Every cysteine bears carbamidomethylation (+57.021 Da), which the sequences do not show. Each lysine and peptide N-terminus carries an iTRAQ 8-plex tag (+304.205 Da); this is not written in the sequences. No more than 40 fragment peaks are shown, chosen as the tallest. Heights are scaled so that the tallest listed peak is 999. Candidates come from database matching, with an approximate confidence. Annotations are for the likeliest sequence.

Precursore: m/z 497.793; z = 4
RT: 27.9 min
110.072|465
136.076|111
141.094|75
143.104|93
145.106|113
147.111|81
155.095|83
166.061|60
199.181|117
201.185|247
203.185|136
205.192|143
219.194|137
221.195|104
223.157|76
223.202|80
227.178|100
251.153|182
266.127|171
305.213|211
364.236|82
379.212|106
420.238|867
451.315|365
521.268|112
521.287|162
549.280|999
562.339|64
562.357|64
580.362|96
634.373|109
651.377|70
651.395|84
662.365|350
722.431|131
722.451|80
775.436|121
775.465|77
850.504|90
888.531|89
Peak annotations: 451.315 = y1, 580.362 = y2, 651.395 = y3, 722.431 = y4, 420.238 = b1, 549.280 = b2, 662.365 = b3, 888.531 = b5, 521.287 = a2, 634.373 = a3, 110.072 = imm(H), 305.213 = whole tag
Suggested sequence: DEILLLHQAAEK 0.99
Mods: only the fixed ones | Molecular formula: C75[13C]14H150N22[15N]2O26 | Bonds covered: 8 of 11 | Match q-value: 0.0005 | Species: Felis catus | Order not shown by the fragments: L6-Q8

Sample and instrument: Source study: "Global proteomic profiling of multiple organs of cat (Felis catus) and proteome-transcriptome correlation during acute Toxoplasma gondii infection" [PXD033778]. In terms of species, the sample is from Felis catus. The sample: time: 7 days post-infection. The protease here was trypsin. The mass spectrometer was TripleTOF 5600.